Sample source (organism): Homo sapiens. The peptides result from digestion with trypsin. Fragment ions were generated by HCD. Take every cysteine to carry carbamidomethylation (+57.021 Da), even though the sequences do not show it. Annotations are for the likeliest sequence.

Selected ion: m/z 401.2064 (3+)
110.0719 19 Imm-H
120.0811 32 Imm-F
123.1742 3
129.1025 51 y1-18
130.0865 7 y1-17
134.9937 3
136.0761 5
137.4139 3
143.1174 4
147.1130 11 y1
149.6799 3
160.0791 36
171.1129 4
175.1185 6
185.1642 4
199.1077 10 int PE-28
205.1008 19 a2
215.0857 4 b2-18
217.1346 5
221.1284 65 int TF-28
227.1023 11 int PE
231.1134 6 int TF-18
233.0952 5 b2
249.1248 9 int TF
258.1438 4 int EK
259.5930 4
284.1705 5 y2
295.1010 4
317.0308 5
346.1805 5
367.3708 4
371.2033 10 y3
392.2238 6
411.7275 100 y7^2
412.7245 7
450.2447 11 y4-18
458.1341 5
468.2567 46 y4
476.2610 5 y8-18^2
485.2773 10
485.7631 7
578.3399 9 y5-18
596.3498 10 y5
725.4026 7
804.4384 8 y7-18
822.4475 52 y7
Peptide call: MTFPEKPSHK
ID confidence: 99%
PTMs: none; Calculated monoisotopic mass: 1200.5961 Da; Precursor error: +1.0 ppm; Matched intensity: 79%; Bond coverage: 7 of 9